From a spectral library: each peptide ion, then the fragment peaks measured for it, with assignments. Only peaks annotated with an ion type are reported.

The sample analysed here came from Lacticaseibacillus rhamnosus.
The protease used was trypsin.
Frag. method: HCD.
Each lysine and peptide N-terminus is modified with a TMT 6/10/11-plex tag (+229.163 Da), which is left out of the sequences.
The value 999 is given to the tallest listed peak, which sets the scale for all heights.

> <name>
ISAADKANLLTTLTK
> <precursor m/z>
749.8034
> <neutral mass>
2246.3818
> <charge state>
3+
n, m/e, Rel. Int., ion
1, 376.276, 999, y1
2, 230.170, 929, tag ion
3, 671.911, 900, b9++
4, 728.451, 887, b10++
5, 953.077, 793, y14++
6, 687.386, 742, b5
7, 792.502, 632, y5
8, 477.325, 545, y2
9, 691.456, 517, y4
10, 744.133, 505, parent-NH3+++
11, 615.368, 458, b8++
END
Match confidence: 0.99

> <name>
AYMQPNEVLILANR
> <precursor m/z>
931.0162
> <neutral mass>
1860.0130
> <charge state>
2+
n, m/e, Rel. Int., ion
1, 723.371, 999, b4
2, 1138.658, 983, y10
3, 301.207, 708, b1
4, 595.311, 609, b3
5, 230.170, 585, tag ion
6, 464.270, 416, b2
7, 1560.819, 353, y13
8, 1397.760, 318, y12
9, 922.504, 315, parent-NH3++
10, 175.119, 299, y1
11, 695.374, 253, a4
12, 273.212, 243, a1
13, 1063.510, 241, b7
14, 1266.715, 196, y11
15, 1162.572, 194, b8
16, 798.520, 178, y7
17, 699.450, 168, y6
18, 436.275, 155, a2
19, 341.146, 149, internal PNE
20, 1388.741, 140, b10
21, 1275.661, 118, b9
22, 272.135, 110, y2-NH3
END
Match confidence: 0.99

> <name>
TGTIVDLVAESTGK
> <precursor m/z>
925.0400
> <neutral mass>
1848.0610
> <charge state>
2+
n, m/e, Rel. Int., ion
1, 816.468, 999, b6
2, 230.171, 942, tag ion
3, 1033.612, 675, y8
4, 916.031, 616, parent-H2O++
5, 376.276, 595, y1
6, 821.459, 558, y6
7, 602.372, 540, b4
8, 929.551, 506, b7
9, 621.376, 435, y4
10, 1028.616, 432, b8
11, 489.288, 414, b3
12, 1247.703, 412, y10
13, 920.529, 396, y7
14, 433.297, 392, y2
15, 750.420, 387, y5
16, 1148.635, 374, y9
17, 1228.703, 331, b10
18, 331.219, 329, b1
END
Match confidence: 0.99